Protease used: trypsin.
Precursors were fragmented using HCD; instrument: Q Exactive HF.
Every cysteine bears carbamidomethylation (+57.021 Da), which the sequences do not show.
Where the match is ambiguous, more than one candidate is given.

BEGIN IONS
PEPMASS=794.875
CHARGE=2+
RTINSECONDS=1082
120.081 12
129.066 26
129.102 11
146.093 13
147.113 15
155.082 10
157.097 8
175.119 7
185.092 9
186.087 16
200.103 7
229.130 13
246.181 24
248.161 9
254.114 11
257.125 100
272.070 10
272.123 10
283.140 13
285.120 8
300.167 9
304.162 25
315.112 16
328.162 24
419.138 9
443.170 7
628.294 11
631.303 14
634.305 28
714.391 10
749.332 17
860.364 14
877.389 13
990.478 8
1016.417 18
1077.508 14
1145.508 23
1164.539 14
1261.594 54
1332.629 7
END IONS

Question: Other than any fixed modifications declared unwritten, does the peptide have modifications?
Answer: No modification to report.

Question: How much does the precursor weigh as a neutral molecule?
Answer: 1587.735 Da. Working: subtract the proton mass 1.00728 from the m/z, then multiply by 2.

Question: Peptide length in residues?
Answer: Its length is 16 residues.

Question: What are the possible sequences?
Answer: AGQAPSSIQDGSEDVK - firm

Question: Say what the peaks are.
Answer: 147.11 -> y(1), 246.18 -> y(2), 634.31 -> y(6), 749.33 -> y(7), 877.39 -> y(8), 990.48 -> y(9), 1077.51 -> y(10), 1164.54 -> y(11), 1261.59 -> y(12), 631.30 -> y(12) 2+, 1332.63 -> y(13), 129.07 -> b(2), 257.13 -> b(3), 328.16 -> b(4), 129.10 -> y(1)-H2O, 860.36 -> y(8)-NH3, 229.13 -> a(3), 300.17 -> a(4), 157.10 -> int. PS-CO, 185.09 -> int. PS, 186.09 -> int. GQ, 200.10 -> int. QA, 254.11 -> int. PSS-H2O, 272.12 -> int. PSS, 628.29 -> int. PSSIQD